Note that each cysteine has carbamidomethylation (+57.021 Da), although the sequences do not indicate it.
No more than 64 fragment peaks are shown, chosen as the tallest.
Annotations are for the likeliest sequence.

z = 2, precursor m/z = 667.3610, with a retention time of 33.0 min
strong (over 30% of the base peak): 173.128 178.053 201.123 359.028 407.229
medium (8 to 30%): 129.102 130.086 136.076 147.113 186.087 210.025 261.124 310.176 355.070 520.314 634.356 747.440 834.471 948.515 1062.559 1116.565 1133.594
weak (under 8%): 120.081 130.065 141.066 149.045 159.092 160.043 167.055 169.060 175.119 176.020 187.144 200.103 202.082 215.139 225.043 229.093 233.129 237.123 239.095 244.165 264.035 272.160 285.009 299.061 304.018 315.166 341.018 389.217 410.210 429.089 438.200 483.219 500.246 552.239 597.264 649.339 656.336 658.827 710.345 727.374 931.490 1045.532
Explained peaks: 147.113: y1, 310.176: y2, 407.229: y3, 520.314: y4, 634.356: y5, 747.440: y6, 834.471: y7, 948.515: y8, 1062.559: y9, 1133.594: y10, 201.123: b2, 272.160: b3, 500.246: b5, 129.102: y1-H2O, 130.086: y1-NH3, 389.217: y3-H2O, 931.490: y8-NH3, 1045.532: y9-NH3, 1116.565: y10-NH3, 483.219: b5-NH3, 173.128: a2, 244.165: a3, 186.087: AN internal, 202.082: NS internal, 229.093: NN internal, 233.129: PY-CO internal, 261.124: PY internal, 315.166: NSI internal, 136.076: immonium Y
Match: SLANNSINLPYK
Chance of being right: 99%
Competing matches: none close
Molecular formula: C59H96N16O19 | Mass error: +2.8 ppm | Matched intensity: 67% | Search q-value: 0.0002 | Source protein: Myocilin opposite strand protein (MYOCOS, A0A1B0GUC4) | Organism: Homo sapiens | Precursor neutral mass: 1332.707 Da | Order not fixed by the main ion series: S1-L2

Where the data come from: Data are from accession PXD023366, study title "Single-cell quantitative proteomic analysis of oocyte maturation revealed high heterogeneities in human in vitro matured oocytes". Sample origin: Homo sapiens. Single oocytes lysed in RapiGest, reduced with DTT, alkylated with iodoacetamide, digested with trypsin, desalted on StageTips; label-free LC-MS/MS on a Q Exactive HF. Protease used: trypsin. Acquired on Q Exactive HF with HCD.